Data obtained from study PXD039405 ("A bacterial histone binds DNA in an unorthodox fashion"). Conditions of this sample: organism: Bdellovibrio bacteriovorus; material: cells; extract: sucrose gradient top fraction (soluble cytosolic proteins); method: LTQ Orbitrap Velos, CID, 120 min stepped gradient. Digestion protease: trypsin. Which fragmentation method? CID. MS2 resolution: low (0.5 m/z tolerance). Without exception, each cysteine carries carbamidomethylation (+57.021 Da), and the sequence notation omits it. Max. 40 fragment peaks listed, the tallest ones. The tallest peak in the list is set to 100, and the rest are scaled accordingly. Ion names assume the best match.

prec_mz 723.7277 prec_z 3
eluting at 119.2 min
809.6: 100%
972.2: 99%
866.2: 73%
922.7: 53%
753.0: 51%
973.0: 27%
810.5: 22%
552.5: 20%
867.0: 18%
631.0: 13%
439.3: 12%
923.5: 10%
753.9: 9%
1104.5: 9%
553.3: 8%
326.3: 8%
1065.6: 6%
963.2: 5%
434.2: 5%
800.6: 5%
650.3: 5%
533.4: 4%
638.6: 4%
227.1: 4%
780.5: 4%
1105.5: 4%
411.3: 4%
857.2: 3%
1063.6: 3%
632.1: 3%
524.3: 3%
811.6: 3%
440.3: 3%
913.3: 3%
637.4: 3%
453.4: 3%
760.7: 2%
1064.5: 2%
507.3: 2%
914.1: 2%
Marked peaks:
m/z 434.2: y3
m/z 650.3: y5
m/z 1104.5: y9
m/z 631.0: y10^2+
m/z 753.0: y12^2+
m/z 809.6: y13^2+
m/z 866.2: y14^2+
m/z 922.7: y15^2+
m/z 972.2: y16^2+
m/z 227.1: b2
m/z 326.3: b3
m/z 439.3: b4
m/z 552.5: b5
m/z 780.5: b7
m/z 1065.6: b9
m/z 533.4: b9^2+
m/z 760.7: b13^2+
m/z 440.3: b4 13C
m/z 553.3: b5 13C
m/z 1105.5: y9 13C
Interpretation: LIVLLIDERPEEVTDMQR
Estimated probability: 99%
Monoisotopic mass: 2168.1511 Da; Precursor mass error: +4.7 ppm; Backbone bonds with an ion: 10 of 17; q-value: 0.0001; From protein: Transcription termination factor Rho (rho, A0A1Z3NDS0); Neutral mass: 2168.161 Da; Order taken from the database: P10-V13, T14-D15, M16-R18